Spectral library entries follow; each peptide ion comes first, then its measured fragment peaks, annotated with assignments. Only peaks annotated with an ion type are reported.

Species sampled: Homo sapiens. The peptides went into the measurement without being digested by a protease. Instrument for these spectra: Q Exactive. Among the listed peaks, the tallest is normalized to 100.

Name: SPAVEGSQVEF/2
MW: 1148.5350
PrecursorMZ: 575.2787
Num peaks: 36
157.098 4 a2
166.086 95 y1
169.097 5 internal PA
185.092 7 b2
198.088 3 internal SQ-H2O
201.124 8 internal VE-CO
216.097 3 internal SQ
229.118 17 internal VE
238.119 2 b3-H2O
256.129 26 b3
268.166 7 internal PAV
273.119 4 internal GSQ
277.118 91 y2-H2O
286.141 2 internal VEG
295.129 6 y2
327.202 13 a4
355.198 25 b4
372.189 4 internal GSQV
397.208 15 internal PAVE
402.162 6 internal EGSQ
454.227 3 internal PAVEG
484.241 30 b5
513.267 3 a6
523.250 8 b6-H2O
541.263 23 b6
600.298 4 a7
610.285 29 b7-H2O
628.297 22 b7
728.355 7 a8
738.343 71 b8-H2O
756.352 100 b8
827.426 5 a9
837.408 19 b9-H2O
855.422 43 b9
966.451 3 b10-H2O
984.464 9 b10
Confidence: 99%

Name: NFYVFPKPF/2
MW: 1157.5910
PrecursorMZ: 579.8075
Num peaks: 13
136.076 60 imm Y
166.086 16 y1
234.124 100 a2
245.128 10 y2-H2O
262.119 32 b2
263.139 81 y2
373.222 35 y3-H2O
391.236 15 y3
407.172 9 b3-H2O
425.182 52 b3
488.287 55 y4
635.355 42 y5
897.485 36 y7
Confidence: 99%

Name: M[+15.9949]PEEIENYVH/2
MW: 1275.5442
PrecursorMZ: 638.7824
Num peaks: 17
136.075 49 imm Y
156.077 100 y1
181.097 27 b2-CH4SO
217.100 9 a2
245.096 21 b2
255.145 19 y2
532.254 12 y4
565.260 21 y9^2
643.281 19 y5-H2O
661.293 37 y5
745.300 13 b6
774.377 19 y6
885.403 18 y7-H2O
903.413 45 y7
1032.467 22 y8
1057.489 24 b9-CH4SO
1129.521 28 y9
Confidence: 99%

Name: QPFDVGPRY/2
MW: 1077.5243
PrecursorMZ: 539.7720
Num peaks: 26
136.076 7 imm Y
182.081 5 y1
208.108 22 b2-H2O
209.092 16 b2-NH3
217.133 4 internal PF-CO
245.129 2 internal PF
263.103 22 internal FD
311.183 2 internal GPR
356.161 3 b3-NH3
410.249 2 internal VGPR
418.209 2 y3-NH3
435.236 14 y3
440.229 2 b8-H2O^2
470.203 14 b4-H2O
471.187 35 b4-NH3
475.226 4 y4-NH3
492.257 100 y4
591.325 70 y5
626.295 5 b6-H2O
688.341 3 y6-H2O
706.352 31 y6
835.409 3 y7-H2O
853.421 62 y7
880.435 2 b8-NH3
897.457 50 b8
950.470 7 y8
Confidence: 99%

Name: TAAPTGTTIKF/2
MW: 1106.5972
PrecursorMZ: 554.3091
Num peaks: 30
141.102 4 internal AP-CO
145.097 27 a2
155.081 1 b2-H2O
166.086 5 y1
169.097 3 internal AP
171.113 3 internal PT-CO
173.092 50 b2
181.097 1 internal PT-H2O
199.108 6 internal PT
242.187 2 internal IK
244.129 12 b3
256.129 1 internal PTG
294.181 9 y2
357.177 4 internal PTGT
373.208 1 internal GTTI
375.214 2 y7-H2O^2
407.264 2 y3
423.741 1 y8-H2O^2
458.223 4 internal PTGTT
508.312 2 y4
571.309 10 internal PTGTTI
609.362 1 y5
666.383 12 y6
749.423 3 y7-H2O
767.429 21 y7
846.474 4 y8-H2O
847.461 2 y8-NH3
864.481 100 y8
935.518 33 y9
1006.562 2 y10
Confidence: 99%